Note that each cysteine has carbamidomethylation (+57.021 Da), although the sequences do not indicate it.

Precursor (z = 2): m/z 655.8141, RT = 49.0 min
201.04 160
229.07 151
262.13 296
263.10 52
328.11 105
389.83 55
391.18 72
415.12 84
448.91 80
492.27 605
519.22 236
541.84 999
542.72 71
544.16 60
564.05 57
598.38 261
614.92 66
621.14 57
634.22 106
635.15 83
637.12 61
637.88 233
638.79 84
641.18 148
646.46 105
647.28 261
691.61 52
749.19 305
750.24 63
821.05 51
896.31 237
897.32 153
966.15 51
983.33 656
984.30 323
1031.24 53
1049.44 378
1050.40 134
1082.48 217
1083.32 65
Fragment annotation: {"201.04": "a2", "229.07": "b2", "262.13": "y2", "328.11": "b3", "391.18": "y3", "415.12": "b4", "448.91": "y7++", "492.27": "y8++", "519.22": "y4", "541.84": "y9++", "544.16": "b5-H2O", "598.38": "y10++", "634.22": "y5", "749.19": "y6", "750.24": "y6 iso1", "896.31": "y7", "897.32": "y7 iso1", "983.33": "y8", "984.30": "y8 iso1", "1049.44": "b9", "1050.40": "b9 iso1", "1082.48": "y9", "1083.32": "y9 iso1"}
Candidates, best first: {"DIVSFDDKESR": 0.99}
Formula: C55H87N15O22; Monoisotopic mass: 1309.6150 Da; Mass error: -1.0 ppm; Share of listed intensity explained: 79%; Observed mass: 1309.614 Da

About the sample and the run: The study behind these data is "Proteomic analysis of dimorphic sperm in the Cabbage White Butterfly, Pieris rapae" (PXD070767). The biological material was derived from Pieris rapae rapae. Sample details: health: wild-caught adult male. The peptides result from digestion with trypsin. Mass spectrometer: Orbitrap Fusion Lumos. Fragmentation method: CID. Fragment m/z values are accurate only to about 0.5.